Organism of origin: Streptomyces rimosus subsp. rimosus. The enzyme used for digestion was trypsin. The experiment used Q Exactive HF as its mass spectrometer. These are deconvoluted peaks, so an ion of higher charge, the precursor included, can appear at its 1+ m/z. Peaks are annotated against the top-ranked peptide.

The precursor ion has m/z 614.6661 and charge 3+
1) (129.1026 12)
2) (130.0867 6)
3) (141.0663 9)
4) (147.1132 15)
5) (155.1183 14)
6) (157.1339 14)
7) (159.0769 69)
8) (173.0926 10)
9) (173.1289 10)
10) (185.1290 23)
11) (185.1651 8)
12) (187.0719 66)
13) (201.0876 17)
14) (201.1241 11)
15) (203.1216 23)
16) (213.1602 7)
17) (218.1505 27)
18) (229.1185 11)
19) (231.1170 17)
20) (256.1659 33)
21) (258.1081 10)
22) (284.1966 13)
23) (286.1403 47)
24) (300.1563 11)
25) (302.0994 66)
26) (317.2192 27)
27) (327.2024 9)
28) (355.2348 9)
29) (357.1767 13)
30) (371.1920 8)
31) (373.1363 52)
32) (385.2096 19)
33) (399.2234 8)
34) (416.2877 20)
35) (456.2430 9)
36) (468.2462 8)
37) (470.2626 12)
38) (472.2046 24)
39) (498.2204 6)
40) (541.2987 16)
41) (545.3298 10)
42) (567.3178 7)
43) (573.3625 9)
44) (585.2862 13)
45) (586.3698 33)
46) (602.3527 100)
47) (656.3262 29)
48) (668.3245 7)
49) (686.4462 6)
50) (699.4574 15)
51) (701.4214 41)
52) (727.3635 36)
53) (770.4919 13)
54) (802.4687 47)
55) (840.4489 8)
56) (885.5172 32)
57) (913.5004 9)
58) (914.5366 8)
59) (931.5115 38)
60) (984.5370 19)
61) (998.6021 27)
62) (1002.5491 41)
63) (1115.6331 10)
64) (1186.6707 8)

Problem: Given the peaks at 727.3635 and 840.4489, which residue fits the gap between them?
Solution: That is a gap of 113.0854, so it matches leucine or isoleucine (L/I) (residue mass 113.0841).

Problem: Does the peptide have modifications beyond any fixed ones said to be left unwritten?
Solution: Nope.

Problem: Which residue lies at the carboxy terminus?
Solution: Lysine, written K.

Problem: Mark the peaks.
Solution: 147.11 (y1); 218.15 (y2); 317.22 (y3); 416.29 (y4); 545.33 (y5); 602.35 (y6); 701.42 (y7); 802.47 (y8); 931.51 (y9); 1002.55 (y10); 1115.63 (y11); 1186.67 (y12); 187.07 (b2); 302.10 (b3); 373.14 (b4); 472.20 (b5); 585.29 (b6); 656.33 (b7); 727.36 (b8); 840.45 (b9); 129.10 (y1-H2O); 130.09 (y1-NH3); 201.12 (y2-NH3); 913.50 (y9-H2O); 984.54 (y10-H2O); 159.08 (a2); 157.13 (internal-LA-CO); 173.09 (internal-AE-CO); 185.13 (internal-LA); 185.17 (internal-VL-CO); 201.09 (internal-AE); 213.16 (internal-VL); 229.12 (internal-EV); 256.17 (internal-LAA); 258.11 (internal-ADA); 284.20 (internal-AVL); 286.14 (internal-DAV); 327.20 (internal-AALA); 355.23 (internal-AVLA); 357.18 (internal-ADAV); 385.21 (internal-ALAE); 399.22 (internal-DAVL)

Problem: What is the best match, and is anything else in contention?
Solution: DADAVLAALAETVGEVVAK (confidence 0.99)